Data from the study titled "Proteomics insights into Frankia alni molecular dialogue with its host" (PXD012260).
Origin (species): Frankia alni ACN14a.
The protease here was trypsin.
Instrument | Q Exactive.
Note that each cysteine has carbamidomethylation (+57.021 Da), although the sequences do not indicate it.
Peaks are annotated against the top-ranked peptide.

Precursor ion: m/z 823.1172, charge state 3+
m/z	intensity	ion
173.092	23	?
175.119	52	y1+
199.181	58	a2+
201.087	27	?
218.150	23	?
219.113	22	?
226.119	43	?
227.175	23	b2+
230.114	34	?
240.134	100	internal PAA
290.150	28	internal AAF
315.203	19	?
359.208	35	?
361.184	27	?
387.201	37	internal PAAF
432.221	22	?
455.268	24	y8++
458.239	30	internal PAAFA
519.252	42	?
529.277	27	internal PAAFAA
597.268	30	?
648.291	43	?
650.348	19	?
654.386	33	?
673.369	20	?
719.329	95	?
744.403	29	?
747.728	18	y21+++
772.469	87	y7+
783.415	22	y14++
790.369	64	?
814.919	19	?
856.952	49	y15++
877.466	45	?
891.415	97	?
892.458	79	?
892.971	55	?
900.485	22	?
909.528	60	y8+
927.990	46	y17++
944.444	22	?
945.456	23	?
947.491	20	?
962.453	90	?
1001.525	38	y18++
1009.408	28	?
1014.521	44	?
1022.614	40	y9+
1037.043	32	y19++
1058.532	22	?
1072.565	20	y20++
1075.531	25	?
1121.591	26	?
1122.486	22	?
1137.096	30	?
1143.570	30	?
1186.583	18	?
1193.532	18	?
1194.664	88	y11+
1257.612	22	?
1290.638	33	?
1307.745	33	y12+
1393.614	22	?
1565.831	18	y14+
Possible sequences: {"LLPAAFAAFEEIGDLHGQSLVLR": 0.99}
Formula: C114H179N29O32; Theoretical neutral mass: 2466.3271 Da; Error: +1.1 ppm; Protein: Regulatory protein (AfsR-like protein) (FRAAL2534, Q0RMR6); Location: 754-776; Taxon: Frankia alni; Residues the ladder does not order: G13-D14, G17-L22
Probable second peptide in the scan: TAGLFSSDDDLAAELATAAESAGER (3+, m/z 823.39): b2+ at 173.092 | b3+ at 230.114 | y3+ at 361.184 | y4+ at 432.221 | y5+ at 519.252 | y6+ at 648.291 | y7+ at 719.329 | y8+ at 790.369 | y9+ at 891.415 | y10+ at 962.453 | b10+ at 1009.408 | b12+ at 1193.532 | b14+ at 1393.614